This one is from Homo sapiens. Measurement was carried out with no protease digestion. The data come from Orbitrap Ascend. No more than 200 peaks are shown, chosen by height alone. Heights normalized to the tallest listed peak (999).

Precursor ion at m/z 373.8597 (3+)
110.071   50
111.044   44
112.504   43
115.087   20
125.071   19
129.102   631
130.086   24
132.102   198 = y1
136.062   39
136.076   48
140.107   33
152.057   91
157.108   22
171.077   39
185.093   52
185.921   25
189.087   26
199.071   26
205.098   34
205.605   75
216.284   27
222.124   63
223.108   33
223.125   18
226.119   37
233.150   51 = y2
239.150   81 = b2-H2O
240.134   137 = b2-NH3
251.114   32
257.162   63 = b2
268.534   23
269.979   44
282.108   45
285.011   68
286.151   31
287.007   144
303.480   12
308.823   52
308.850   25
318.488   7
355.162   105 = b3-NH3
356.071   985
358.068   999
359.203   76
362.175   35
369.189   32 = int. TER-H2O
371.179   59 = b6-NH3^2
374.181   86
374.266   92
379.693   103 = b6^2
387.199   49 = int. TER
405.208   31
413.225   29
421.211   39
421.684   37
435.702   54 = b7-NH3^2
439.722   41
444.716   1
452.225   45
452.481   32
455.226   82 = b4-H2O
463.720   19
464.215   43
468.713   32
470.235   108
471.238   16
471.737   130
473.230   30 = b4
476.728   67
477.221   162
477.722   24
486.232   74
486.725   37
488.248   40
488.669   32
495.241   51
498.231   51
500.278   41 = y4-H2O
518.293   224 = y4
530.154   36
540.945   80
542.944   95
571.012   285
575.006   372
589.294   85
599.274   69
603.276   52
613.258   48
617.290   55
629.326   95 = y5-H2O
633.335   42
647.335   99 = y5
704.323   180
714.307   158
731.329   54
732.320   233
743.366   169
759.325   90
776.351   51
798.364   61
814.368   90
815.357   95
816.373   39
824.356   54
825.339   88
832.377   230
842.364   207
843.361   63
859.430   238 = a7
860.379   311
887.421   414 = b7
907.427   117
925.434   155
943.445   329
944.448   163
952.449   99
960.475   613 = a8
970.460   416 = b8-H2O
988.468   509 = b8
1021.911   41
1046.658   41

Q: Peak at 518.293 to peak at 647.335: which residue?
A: The separation is 129.042, consistent with glutamate (E) at residue mass 129.043.

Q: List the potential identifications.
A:
1) KQDTERETL (confidence 0.99)

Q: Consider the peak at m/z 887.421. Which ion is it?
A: At m/z 887.421: b7, corresponding to the first 7 residues (KQDTERE), charge 1+.

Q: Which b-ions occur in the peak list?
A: b2, b4, b6, b7 and b8.